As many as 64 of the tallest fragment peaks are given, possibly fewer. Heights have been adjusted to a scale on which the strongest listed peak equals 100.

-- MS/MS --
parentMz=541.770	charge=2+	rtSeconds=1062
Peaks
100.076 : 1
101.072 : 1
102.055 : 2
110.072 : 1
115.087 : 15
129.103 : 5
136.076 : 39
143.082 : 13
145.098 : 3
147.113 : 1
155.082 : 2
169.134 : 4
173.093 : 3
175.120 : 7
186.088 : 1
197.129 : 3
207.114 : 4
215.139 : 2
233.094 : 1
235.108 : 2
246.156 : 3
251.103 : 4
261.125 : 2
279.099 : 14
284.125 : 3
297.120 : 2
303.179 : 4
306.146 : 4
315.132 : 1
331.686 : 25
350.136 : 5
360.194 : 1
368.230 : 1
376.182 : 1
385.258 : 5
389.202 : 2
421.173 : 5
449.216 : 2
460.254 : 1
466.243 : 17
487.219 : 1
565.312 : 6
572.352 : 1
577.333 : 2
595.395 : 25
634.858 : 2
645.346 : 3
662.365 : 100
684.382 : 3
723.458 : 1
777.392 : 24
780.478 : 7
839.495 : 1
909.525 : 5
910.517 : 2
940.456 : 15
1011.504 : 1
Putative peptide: AAYDPVYGAR - 0.99
Elemental formula: C49H71N13O15
Monoisotopic mass: 1081.5193 Da
Explained intensity: 77%
Organism: Nitratidesulfovibrio vulgaris
Measured neutral mass: 1081.525 Da
Residues whose order the peaks leave open: none
Interpreted peaks: y6 at 662.365; imm. Y at 136.076; y6^2 at 331.686; y7 at 777.392; y4 at 466.243; a2 at 115.087; y8 at 940.456; internal YD at 279.099; b2 at 143.082; y1 at 175.120; y5 at 565.312; b4 at 421.173; internal AYD at 350.136; y3 at 303.179; internal YD-CO at 251.103; internal PV-CO at 169.134; b3 at 306.146; internal AY-CO at 207.114; y2 at 246.156; internal PV at 197.129; y4-NH3 at 449.216; internal AY at 235.108; y7^2 at 389.202; internal PVY at 360.194

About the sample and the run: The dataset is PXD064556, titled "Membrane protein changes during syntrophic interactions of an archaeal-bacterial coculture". Organisms in this study: Nitratidesulfovibrio vulgaris str. Hildenborough and Methanococcus maripaludis S2. The sample: material: whole cells; medium: CCMA medium, anaerobic, 37 °C; time: stationary phase. The protease here was trypsin. MS2 spectra: HCD, acquired on Orbitrap Exploris 480.